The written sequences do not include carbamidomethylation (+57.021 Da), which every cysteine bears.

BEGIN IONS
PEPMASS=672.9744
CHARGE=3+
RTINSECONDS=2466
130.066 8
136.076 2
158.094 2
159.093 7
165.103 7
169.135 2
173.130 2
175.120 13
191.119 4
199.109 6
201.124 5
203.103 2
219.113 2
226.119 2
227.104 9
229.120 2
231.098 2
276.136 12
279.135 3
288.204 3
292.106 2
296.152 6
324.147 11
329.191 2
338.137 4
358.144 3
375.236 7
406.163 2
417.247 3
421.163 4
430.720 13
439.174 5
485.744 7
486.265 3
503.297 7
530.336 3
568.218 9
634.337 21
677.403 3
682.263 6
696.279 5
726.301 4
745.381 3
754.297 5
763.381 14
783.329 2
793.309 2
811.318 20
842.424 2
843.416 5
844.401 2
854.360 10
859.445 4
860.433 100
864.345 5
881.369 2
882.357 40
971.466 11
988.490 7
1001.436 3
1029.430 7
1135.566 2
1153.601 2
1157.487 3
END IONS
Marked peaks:
- y(1)-NH3, 158.09
- Imm-W, 159.09
- SL-CO internal, 173.13
- y(1), 175.12
- AF-CO internal, 191.12
- PQ[Deamidated]-CO internal, 199.11
- SL internal, 201.12
- AF internal, 219.11
- QP internal, 226.12
- PQ[Deamidated] internal, 227.10
- FQ internal, 276.14
- y(2), 288.20
- a(2), 296.15
- b(2), 324.15
- PQ[Deamidated]M internal, 358.14
- y(3), 375.24
- b(6) 2+, 406.16
- b(3)-H2O, 421.16
- y(7) 2+, 430.72
- b(3), 439.17
- y(8)-H2O 2+, 485.74
- y(4)-NH3, 486.27
- y(4), 503.30
- b(4), 568.22
- y(5), 634.34
- a(5), 726.30
- b(5), 754.30
- y(6), 763.38
- a(6), 783.33
- b(6)-H2O, 793.31
- b(6), 811.32
- y(7)-H2O, 842.42
- a(7), 854.36
- y(7), 860.43
- b(7)-H2O, 864.35
- b(7), 882.36
- y(8)-NH3, 971.47
- y(8), 988.49
- a(8), 1001.44
- b(8), 1029.43
- y(9), 1135.57
- b(9), 1157.49
Best candidate: HWN[Deamidated]EWGAFQPQ[Deamidated]MQSLR - confident
PTMs: deamidation on N3 and deamidation on Q11 | From protein: Beta-crystallin B1 (CRYBB1, P53674) | Position in protein: 215-230 | Protein's organism: Homo sapiens | Precursor neutral mass: 2015.901 Da | Order not shown by the fragments: H1-W2

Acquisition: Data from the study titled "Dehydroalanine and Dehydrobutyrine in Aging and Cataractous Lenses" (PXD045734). Sampled organism(s): Homo sapiens. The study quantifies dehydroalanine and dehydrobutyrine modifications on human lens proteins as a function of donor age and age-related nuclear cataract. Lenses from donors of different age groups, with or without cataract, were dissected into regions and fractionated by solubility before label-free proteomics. Protease for the digest: trypsin. Mass spectrometer Q Exactive, fragmentation HCD.